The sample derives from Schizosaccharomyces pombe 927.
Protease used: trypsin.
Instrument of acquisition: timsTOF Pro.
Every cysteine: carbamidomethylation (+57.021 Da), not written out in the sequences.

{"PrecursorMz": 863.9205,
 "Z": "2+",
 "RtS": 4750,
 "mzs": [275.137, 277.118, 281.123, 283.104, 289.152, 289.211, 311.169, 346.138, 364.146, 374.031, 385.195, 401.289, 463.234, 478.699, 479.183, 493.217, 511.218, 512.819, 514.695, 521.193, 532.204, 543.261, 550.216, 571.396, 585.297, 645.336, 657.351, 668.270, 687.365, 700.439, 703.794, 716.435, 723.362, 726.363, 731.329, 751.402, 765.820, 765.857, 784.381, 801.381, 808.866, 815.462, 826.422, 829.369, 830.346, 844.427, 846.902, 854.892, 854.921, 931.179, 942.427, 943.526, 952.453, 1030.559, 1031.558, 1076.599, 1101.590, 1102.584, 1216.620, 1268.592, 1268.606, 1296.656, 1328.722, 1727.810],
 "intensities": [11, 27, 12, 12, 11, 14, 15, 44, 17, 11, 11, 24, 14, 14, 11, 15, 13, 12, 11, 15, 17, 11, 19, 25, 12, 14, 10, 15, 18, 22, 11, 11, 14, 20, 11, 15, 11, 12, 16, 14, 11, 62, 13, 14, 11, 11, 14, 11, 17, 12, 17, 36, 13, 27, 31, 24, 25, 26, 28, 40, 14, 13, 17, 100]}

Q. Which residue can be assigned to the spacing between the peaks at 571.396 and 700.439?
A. The step is 129.043; glutamate (E) has residue mass 129.043 and matches it.

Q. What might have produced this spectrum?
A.
  FESFDASQDEAVLLR 99%

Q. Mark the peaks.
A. y3 = 401.289 | y5 = 571.396 | y6 = 700.439 | y7 = 815.462 | y8 = 943.526 | y9 = 1030.559 | y10 = 1101.590 | y11 = 1216.620 | b2 = 277.118 | b3 = 364.146 | b4 = 511.218 | b3-H2O = 346.138 | b4-H2O = 493.217 | precursor-H2O²⁺ = 854.921 | y9 isotope = 1031.558 | y10 isotope = 1102.584